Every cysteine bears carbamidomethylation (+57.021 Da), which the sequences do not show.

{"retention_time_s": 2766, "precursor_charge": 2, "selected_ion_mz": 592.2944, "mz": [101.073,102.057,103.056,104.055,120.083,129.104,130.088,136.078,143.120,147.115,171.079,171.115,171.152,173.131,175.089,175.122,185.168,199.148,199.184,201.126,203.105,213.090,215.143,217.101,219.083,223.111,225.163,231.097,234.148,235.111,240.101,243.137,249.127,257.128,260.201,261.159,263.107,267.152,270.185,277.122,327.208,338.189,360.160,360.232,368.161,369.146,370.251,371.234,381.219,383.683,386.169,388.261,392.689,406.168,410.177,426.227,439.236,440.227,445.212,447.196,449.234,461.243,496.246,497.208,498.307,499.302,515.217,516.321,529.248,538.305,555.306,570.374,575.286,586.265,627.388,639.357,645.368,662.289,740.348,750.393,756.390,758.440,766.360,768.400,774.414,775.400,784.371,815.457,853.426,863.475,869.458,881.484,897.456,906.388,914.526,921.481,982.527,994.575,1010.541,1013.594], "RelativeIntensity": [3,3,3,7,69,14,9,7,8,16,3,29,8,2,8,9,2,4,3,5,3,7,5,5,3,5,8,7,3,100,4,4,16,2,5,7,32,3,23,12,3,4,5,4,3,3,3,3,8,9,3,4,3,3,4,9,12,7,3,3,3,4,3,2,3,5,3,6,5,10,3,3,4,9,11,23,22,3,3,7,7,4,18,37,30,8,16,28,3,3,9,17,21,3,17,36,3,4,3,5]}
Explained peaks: 147.115 is y1 +K, 260.201 is y2 +I, 388.261 is y3 +Q, 516.321 is y4 +Q, 645.368 is y5 +E, 774.414 is y6 +E, 921.481 is y7 +F, 461.243 is y7²⁺, 263.107 is b2 +DF, 410.177 is b3 +F, 129.104 is y1-H2O, 130.088 is y1-NH3, 370.251 is y3-H2O, 371.234 is y3-NH3, 235.111 is a2, 406.168 is FEE internal, 515.217 is EEQQ internal, 101.073 is Imm-Q, 102.057 is Imm-E, 120.083 is Imm-F
Candidate peptides:
#1 DFFEEQQIK 99%
Calculated monoisotopic mass: 1182.5557 Da
Share of listed intensity explained: 38%
Precursor neutral mass: 1182.574 Da
Order not shown by the fragments: D1-F2

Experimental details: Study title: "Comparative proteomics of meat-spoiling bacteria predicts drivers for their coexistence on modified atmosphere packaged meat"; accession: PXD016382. Conditions of this sample: material: bacterial cells; medium: meat simulation medium; time: exponential growth phase. The proteins had been digested by trypsin. Which instrument and fragmentation? Q Exactive HF-X and HCD.